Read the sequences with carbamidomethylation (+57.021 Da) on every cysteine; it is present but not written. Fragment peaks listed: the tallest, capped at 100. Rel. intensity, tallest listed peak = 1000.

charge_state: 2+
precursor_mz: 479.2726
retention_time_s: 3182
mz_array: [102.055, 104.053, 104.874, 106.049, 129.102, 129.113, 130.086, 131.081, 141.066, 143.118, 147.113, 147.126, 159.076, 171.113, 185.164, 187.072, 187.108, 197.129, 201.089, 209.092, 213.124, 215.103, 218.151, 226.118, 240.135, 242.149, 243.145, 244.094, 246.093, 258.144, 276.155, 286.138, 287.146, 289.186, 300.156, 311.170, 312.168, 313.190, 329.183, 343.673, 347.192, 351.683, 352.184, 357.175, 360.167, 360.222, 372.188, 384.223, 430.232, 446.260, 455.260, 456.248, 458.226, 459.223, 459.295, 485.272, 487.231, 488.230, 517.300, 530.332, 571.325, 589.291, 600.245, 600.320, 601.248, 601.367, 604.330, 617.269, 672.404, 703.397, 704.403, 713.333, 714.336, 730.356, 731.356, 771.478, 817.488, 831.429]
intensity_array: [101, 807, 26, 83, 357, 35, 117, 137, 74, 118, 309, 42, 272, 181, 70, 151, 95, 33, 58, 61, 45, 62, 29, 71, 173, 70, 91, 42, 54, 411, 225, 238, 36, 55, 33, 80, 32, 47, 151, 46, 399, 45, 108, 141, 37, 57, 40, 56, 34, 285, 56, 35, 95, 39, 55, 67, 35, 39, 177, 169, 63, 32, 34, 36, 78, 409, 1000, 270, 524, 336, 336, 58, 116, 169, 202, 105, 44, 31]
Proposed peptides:
#1 ADVAAAVAAAK | 0.99
Calculated mass: 956.5291 Da | Share of listed intensity explained: 33% | Bond coverage: 9 of 10 | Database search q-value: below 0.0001 | Order taken from the database: A1-D2
Peak annotations:
y8 672.40
a3 258.14
y7 601.37
y1-18 129.10
y1 147.11
a2 159.08
b3 286.14
y6 530.33
a4 329.18
b2 187.07
b4 357.18
y1-17 130.09
y9 771.48
internal-VAA 242.15
y4 360.22
y5 459.30
y3 289.19
y2 218.15
Another precursor seems to contribute: MNKNELVSAVAEK, charge 3, m/z 478.25; its peaks: b2 246.09, y2 276.16, y3 347.19, y4 446.26, b4 488.23, y5 517.30, y6 604.33, b5 617.27, y7 703.40, b6 730.36

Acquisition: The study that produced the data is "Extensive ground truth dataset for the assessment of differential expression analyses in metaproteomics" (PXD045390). Proteins were digested with trypsin. Instrument: Orbitrap Exploris 480 (fragmentation by HCD).